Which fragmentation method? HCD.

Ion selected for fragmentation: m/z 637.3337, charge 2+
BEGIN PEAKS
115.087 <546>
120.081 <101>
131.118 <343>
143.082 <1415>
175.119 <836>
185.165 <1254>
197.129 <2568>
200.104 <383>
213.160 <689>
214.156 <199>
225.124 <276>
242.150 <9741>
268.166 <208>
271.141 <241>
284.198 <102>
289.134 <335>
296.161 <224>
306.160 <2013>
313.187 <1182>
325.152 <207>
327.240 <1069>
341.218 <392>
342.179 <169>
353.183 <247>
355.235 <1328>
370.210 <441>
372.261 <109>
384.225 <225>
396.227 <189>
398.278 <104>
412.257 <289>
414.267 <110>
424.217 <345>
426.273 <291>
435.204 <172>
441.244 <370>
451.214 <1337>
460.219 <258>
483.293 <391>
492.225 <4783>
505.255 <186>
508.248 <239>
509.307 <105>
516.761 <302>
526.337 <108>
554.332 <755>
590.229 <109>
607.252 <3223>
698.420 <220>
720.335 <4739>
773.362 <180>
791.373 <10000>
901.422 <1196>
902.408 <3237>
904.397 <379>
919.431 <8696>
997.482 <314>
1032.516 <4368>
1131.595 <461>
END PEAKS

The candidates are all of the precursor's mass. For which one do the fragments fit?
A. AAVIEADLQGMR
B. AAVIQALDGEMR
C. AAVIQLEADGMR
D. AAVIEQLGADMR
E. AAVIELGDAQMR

Best fit: B

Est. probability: 0.99
Peak identities: a2 115.09 | b2 143.08 | y1 175.12 | int(VI-CO) 185.17 | int(QA) 200.10 | int(VI) 213.16 | a3 214.16 | b3 242.15 | int(AVI) 284.20 | y2-NH3 289.13 | y2 306.16 | int(IQA) 313.19 | a4 327.24 | int(VIQ) 341.22 | b4 355.24 | int(AVIQ) 412.26 | int(IQAL) 426.27 | y3 435.20 | y8-H2O^2 451.21 | y8^2 460.22 | b5 483.29 | y4 492.23 | y9-NH3^2 508.25 | y9^2 516.76 | a6 526.34 | b6 554.33 | y5-NH3 590.23 | y5 607.25 | y6 720.34 | y7-H2O 773.36 | y7 791.37 | y8-H2O 901.42 | y8-NH3 902.41 | y8 919.43 | y9 1032.52